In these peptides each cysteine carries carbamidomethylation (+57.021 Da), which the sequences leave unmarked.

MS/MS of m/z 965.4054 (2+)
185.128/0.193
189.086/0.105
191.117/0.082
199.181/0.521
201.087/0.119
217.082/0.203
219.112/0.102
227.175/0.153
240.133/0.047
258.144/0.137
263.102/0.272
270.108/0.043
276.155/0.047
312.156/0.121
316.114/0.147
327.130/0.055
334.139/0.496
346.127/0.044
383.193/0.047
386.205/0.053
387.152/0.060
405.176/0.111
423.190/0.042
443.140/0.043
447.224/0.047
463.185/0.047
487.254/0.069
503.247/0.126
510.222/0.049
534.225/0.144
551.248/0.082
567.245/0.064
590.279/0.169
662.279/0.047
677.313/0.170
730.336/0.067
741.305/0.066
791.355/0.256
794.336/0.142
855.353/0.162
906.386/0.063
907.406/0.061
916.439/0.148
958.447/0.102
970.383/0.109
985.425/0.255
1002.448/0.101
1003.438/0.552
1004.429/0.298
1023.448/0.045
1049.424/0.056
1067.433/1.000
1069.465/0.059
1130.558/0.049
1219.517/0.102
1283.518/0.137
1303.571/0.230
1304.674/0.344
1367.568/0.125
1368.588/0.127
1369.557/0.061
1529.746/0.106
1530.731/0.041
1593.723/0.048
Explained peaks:
y_2	276.155
y_3	423.190
y_4	510.222
y_5	567.245
y_7	741.305
y_8	855.353
y_9	970.383
y_10	1067.433
y_10^2	534.225
y_12	1283.518
b_2	185.128
b_4	447.224
y_2-H2O	258.144
y_3-H2O	405.176
y_5-CH4SO	503.247
y_6-CH4SO	590.279
y_7-CH4SO	677.313
y_8-CH4SO	791.355
y_9-CH4SO	906.386
y_10-CH4SO	1003.438
y_10-H2O	1049.424
y_12-CH4SO	1219.517
internal-DAE	316.114
internal-PN[Deamidated]N	327.130
internal-AFD	334.139
internal-ESE	346.127
internal-FDAE	463.185
Rank 1: IAFDAESEPN[Deamidated]NSSGSM[Oxidation]EK
Match confidence: fairly high, 95%
Competing matches: nothing close
Mods: deamidation on N10 and oxidation on M16
Precursor error: +0.9 ppm
Intensity explained: 50%
Bonds covered: 11 of 17
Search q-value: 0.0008
Protein match: Engulfment and cell motility protein 1 (ELMO1, Q92556)
Location: 330-347
Observed mass: 1928.796 Da

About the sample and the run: In terms of species, the sample is from Homo sapiens. Experimental condition: strain: SupT1; material: Flag immunoprecipitate from cell lysate. The peptides come from proteins digested with trypsin. Tandem mass spectra were obtained on Q Exactive. Fragments with a clear isotope pattern were recalculated as singly charged ions.